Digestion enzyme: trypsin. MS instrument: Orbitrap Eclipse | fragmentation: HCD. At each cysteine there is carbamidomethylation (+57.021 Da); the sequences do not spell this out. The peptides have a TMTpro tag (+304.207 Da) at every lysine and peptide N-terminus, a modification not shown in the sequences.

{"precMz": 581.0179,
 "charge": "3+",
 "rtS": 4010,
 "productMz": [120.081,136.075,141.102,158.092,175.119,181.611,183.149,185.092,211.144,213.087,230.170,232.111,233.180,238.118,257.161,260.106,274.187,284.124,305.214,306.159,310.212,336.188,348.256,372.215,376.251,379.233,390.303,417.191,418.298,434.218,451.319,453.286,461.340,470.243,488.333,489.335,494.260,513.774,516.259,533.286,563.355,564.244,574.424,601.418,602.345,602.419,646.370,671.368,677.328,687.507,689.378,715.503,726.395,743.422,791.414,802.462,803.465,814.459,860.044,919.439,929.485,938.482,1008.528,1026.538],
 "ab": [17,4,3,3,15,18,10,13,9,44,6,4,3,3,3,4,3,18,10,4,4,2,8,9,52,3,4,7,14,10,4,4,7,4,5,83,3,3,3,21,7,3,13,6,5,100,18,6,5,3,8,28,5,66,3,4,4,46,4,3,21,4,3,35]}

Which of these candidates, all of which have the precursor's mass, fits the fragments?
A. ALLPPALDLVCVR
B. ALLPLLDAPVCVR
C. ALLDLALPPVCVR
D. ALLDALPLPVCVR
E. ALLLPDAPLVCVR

(E)
The number of matched b and y ions is 8 for A, 8 for B, 7 for C, 9 for D and 15 for E.

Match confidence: firm
Labelled peaks:
158.092: y1-NH3
175.119: y1
183.149: internal-LP-CO
185.092: internal-PD-CO
211.144: internal-LP
213.087: internal-PD
232.111: internal-VC-CO
257.161: y2-NH3
260.106: internal-VC
274.187: y2
284.124: internal-PDA
305.214: cleaved tag
310.212: internal-PLV
348.256: a1
372.215: y6^2
376.251: b1
417.191: y3-NH3
434.218: y3
461.340: a2
470.243: internal-PLVC
489.335: b2
494.260: internal-PDAPL
513.774: y9^2
516.259: y4-NH3
533.286: y4
574.424: a3
602.419: b3
646.370: y5
687.507: a4
715.503: b4
726.395: y6-NH3
743.422: y6
814.459: y7
929.485: y8
1008.528: y9-H2O
1026.538: y9